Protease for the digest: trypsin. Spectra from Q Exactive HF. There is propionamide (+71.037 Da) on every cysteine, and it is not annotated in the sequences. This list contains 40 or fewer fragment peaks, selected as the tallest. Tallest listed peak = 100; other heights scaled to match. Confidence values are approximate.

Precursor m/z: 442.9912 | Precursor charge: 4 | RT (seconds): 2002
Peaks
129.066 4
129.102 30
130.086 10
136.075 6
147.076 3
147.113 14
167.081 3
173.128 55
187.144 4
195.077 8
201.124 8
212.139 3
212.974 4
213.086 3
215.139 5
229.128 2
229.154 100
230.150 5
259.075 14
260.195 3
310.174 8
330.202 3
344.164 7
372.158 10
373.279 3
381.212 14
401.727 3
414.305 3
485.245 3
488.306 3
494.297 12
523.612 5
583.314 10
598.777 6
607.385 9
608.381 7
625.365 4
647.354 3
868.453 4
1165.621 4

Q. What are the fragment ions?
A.
ion	m/z
y1-H2O	129.102
y1-NH3	130.086
y1	147.113
a2	173.128
y3^2	187.144
b2	201.124
y2	260.195
y3	373.279
y4	488.306
y14^3	523.612
y10^2	583.314
y5	625.365
y11^2	647.354
y7	868.453
y10	1165.621

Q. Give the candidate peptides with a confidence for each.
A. SLSSTKPTVNEHDLLK (confidence 0.99)

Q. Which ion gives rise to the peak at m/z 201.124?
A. m/z: 201.124 | Ion: b2 | Description: the first 2 residues (SL), charge 1+